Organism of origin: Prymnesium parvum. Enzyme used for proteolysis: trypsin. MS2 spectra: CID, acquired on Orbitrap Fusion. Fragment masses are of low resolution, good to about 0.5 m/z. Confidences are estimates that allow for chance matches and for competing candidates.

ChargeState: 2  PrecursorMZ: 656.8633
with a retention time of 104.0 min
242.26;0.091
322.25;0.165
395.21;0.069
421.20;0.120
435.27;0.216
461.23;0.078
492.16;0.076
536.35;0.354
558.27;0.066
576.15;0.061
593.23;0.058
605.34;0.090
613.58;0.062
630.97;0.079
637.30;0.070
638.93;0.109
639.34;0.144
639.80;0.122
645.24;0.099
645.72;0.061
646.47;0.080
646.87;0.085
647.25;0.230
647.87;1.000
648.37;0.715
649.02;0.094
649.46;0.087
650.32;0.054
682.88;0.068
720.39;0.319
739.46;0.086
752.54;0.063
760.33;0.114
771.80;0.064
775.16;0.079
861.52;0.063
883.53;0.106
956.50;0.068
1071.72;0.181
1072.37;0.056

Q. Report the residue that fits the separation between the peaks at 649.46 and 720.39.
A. A gap of 70.93 fits alanine (A), residue mass 71.04.

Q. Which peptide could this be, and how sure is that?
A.
1. QLSTYALTLFR: firm

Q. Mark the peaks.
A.
mz,ion
647.87,parent-H2O²⁺
536.35,y4
720.39,y6
647.25,b6-NH3
435.27,y3
1071.72,y9
322.25,y2
760.33,b7-NH3
883.53,y7
242.26,b2
649.46,y5
861.52,b8-NH3
576.15,b5-NH3
593.23,b5

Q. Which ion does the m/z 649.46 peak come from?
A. m/z 649.46: y5, the last 5 residues (LTLFR), charge 1+.